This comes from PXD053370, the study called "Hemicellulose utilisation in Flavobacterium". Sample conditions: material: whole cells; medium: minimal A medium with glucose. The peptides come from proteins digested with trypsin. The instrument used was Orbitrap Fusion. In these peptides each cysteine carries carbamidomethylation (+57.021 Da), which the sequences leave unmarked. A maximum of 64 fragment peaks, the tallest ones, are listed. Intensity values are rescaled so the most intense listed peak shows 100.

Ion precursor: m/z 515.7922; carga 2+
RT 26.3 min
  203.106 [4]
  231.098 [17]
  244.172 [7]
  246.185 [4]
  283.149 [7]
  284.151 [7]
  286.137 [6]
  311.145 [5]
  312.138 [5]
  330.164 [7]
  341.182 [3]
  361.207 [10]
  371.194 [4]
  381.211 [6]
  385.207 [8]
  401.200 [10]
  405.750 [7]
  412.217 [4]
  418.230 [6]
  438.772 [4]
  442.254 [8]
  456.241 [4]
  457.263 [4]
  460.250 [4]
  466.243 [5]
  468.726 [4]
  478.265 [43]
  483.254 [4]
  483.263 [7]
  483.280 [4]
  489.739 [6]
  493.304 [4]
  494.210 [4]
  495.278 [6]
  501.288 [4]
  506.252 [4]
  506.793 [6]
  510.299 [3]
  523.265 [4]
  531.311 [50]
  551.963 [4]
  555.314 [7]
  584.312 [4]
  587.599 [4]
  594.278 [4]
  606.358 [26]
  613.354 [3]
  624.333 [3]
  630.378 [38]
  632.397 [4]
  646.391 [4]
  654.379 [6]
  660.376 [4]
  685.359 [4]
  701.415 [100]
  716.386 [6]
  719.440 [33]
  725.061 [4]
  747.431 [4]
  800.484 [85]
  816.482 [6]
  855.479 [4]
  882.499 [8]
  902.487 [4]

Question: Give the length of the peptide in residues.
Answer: It contains 10 residues.

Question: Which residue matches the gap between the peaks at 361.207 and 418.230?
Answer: For a gap of 57.023, the match is glycine (G), with residue mass 57.021.

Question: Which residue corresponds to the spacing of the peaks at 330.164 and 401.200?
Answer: A gap of 71.036 fits alanine (A), residue mass 71.037.

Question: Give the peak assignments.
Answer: 361.207 (y3), 418.230 (y4), 531.311 (y5), 630.378 (y6), 701.415 (y7), 330.164 (b3), 401.200 (b4), 613.354 (b6), 286.137 (internal LGD), 385.207 (internal VLGD)

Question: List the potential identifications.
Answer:
1. TDIAVLGDVK: secure, 99%